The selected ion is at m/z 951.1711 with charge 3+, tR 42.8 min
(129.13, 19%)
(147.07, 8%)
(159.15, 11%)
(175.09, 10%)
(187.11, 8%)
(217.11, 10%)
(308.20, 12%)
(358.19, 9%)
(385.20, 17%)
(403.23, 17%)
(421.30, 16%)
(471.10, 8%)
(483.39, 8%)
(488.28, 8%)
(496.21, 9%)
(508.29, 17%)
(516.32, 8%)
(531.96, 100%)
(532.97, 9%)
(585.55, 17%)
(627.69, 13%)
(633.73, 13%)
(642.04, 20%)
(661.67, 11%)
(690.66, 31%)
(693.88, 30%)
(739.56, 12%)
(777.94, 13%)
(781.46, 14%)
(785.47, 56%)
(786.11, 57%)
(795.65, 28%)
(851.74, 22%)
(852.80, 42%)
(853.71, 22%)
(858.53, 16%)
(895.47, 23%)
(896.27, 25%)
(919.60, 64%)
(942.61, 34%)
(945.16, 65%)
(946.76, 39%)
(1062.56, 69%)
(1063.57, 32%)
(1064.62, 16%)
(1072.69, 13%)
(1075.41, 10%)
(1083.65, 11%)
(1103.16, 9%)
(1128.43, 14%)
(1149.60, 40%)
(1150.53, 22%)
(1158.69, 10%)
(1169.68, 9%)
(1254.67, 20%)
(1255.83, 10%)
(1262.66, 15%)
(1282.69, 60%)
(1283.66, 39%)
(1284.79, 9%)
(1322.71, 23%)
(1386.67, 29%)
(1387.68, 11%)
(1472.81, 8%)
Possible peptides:
1. AKQDLRAEEQLPPLLSPPSPSTPHSR (high)
Mods: none
Monoisotopic mass: 2850.4988 Da
Mass error: -2.6 ppm
Matched intensity: 48%
Neutral mass: 2850.491 Da
Residues whose order the peaks leave open: A1-Q10, P13-L14, P18-S19, P20-S21, P23-S25
Matched peaks:
175.09 y1 +R
496.21 y4 +PHS
781.46 y7 +PST
483.39 y9++ +PS
1062.56 y10 +P
531.96 y10++
1149.60 y11 +S
1262.66 y12 +L
1472.81 y14 +PL
785.47 y15++ +P
1169.68 b10
585.55 b10++
1282.69 b11 +L
642.04 b11++
795.65 b14++ +PPL
1128.43 b21++
690.66 y19+++ or b12++
895.47 b16++ or b8-NH3
945.16 prec-H2O+++
1063.57 y10 iso1
1150.53 y11 iso1
1283.66 b11 iso1

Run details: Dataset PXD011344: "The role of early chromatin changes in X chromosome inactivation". Taxonomy: Mus musculus. Conditions of this sample: strain: TX1072 female embryonic stem cell line or derived clone; material: embryonic stem cell nuclear extract; extract: anti-FLAG immunoprecipitation, on-bead digest. Digestion of the proteins employed trypsin. Acquisition: HCD on Orbitrap Fusion. Fragments were measured at unit resolution, so match them within 0.5 m/z.